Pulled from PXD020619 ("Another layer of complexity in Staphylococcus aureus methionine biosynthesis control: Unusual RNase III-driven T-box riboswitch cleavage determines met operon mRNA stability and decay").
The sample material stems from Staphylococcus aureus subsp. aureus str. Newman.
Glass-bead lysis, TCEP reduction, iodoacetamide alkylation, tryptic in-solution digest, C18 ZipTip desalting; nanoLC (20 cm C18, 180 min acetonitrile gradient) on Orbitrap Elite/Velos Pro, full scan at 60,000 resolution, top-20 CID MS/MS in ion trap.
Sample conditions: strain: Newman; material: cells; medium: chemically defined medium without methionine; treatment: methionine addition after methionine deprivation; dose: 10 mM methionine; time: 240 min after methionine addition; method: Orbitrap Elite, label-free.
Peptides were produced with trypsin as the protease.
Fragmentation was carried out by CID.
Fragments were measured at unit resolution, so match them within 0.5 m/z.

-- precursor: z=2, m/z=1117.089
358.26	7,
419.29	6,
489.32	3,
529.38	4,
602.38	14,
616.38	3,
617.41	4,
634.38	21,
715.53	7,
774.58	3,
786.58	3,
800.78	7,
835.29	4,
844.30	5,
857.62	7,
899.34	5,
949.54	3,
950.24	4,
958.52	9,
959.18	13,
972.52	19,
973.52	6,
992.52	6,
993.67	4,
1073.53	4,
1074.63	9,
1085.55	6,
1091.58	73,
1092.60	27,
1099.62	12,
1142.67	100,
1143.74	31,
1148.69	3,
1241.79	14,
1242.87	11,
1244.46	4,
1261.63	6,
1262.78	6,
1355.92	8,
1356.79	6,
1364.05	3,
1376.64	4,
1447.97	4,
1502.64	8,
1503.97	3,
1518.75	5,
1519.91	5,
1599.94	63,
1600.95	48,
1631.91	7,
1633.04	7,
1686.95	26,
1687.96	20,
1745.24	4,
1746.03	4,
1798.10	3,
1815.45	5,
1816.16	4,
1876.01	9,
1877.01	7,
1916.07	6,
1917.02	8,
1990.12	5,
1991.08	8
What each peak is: y3 at 358.26, y4 at 489.32, y5 at 602.38, y6 at 715.53, y7 at 786.58, y8 at 857.62, y9 at 972.52, y10 at 1085.55, y11 at 1142.67, y12 at 1241.79, y13 at 1355.92, y15 at 1599.94, y16 at 1686.95, y18 at 1916.07, y18^2 at 958.52, b3 at 419.29, b5 at 634.38, b8 at 992.52, b9 at 1091.58, b10 at 1148.69, b11 at 1261.63, b12 at 1376.64, b14 at 1518.75, b15 at 1631.91, b17 at 1876.01, b18 at 1990.12, y17-NH3 at 1798.10, y18-H2O^2 at 949.54, b4-H2O at 529.38, b5-H2O at 616.38, b5-NH3 at 617.41, b9-H2O at 1073.53, b9-NH3 at 1074.63, y9 iso1 at 973.52, b8 iso1 at 993.67, b9 iso1 at 1092.60, y11 iso1 at 1143.74, y12 iso1 at 1242.87, b11 iso1 at 1262.78, y13 iso1 at 1356.79, b14 iso1 at 1519.91, y15 iso1 at 1600.95, b15 iso1 at 1633.04, y16 iso1 at 1687.96, b17 iso1 at 1877.01, y18 iso1 at 1917.02
ID: (+57.02)-FITQSPFNVGIDAAILMNPK
How sure: 0.70
Neutral mass: 2232.163 Da